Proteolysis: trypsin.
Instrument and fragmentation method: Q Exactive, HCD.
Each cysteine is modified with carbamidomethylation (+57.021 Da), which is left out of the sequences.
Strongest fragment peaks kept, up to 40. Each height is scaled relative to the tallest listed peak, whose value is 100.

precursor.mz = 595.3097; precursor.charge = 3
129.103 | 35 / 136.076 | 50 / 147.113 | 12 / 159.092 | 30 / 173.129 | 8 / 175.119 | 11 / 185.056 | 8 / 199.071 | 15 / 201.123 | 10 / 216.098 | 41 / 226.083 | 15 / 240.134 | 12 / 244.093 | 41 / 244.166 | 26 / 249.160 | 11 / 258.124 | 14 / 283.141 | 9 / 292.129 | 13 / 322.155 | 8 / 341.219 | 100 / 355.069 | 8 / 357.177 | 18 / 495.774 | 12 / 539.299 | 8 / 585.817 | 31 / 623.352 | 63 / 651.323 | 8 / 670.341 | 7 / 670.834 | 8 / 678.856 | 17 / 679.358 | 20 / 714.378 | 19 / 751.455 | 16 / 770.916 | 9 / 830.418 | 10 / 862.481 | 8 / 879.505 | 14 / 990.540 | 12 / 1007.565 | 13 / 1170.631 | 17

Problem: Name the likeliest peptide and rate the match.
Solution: NELAWYQQKPGQPPK [secure, 99%]

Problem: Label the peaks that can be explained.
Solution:
- y1-H2O+, 129.103
- immonium Y, 136.076
- y1+, 147.113
- immonium W, 159.092
- a2+, 216.098
- b2-H2O+, 226.083
- b2+, 244.093
- y2+, 244.166
- AW internal, 258.124
- PGQ internal, 283.141
- YQ internal, 292.129
- y3+, 341.219
- b3+, 357.177
- y9-NH3++, 495.774
- y10++, 585.817
- y6+, 623.352
- y11-NH3++, 670.341
- y11++, 678.856
- y11++ 13C, 679.358
- y12++, 714.378
- y13++, 770.916
- y8-NH3+, 862.481
- y8+, 879.505
- y9-NH3+, 990.540
- y9+, 1007.565
- y10+, 1170.631

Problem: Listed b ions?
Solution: b2 and b3.